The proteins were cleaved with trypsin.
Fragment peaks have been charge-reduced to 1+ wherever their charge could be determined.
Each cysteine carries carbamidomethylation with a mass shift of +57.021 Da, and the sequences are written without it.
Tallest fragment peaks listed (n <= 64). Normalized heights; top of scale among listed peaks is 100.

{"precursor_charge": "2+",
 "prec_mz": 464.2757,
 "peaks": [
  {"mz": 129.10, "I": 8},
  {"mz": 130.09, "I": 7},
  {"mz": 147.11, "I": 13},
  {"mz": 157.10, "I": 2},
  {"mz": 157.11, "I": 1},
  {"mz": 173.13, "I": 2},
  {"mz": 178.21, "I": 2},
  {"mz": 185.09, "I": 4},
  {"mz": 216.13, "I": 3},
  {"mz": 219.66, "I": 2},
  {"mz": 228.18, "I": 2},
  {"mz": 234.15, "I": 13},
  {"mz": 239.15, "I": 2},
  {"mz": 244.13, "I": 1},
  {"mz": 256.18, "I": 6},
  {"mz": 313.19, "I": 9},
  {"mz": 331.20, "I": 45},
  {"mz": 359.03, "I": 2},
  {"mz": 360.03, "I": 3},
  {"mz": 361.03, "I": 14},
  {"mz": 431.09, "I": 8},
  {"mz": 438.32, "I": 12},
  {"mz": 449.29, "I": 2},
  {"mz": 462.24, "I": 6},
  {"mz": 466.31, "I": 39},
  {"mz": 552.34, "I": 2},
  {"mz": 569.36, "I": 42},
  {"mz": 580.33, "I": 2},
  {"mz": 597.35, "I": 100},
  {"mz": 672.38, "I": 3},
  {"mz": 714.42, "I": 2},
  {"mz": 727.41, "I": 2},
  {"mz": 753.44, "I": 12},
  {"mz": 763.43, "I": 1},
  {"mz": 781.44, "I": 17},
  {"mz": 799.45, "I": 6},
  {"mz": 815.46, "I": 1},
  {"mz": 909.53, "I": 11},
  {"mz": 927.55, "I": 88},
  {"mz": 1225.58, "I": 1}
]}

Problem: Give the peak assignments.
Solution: {"147.11": "y1", "234.15": "y2", "331.20": "y3", "462.24": "y4", "672.38": "y6", "256.18": "b2", "466.31": "b4", "597.35": "b5", "781.44": "b7", "129.10": "y1-H2O", "130.09": "y1-NH3", "216.13": "y2-H2O", "313.19": "y3-H2O", "239.15": "b2-NH3", "449.29": "b4-NH3", "580.33": "b5-NH3", "763.43": "b7-H2O", "228.18": "a2", "438.32": "a4", "569.36": "a5", "753.44": "a7", "927.55": "parent", "157.10": "internal PS-CO", "185.09": "internal PS"}

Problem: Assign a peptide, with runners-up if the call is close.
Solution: RVPIMPSK
Assignment confidence: 99%

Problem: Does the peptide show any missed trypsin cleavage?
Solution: Yes, 1; the enzyme did not cut after R1.

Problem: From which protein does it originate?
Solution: Mitochondrial import receptor subunit TOM70 (LOC113497203, A0A7E5VVS0, Trichoplusia ni), residues 202 to 209.

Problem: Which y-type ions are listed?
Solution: y1, y2, y3, y4 and y6.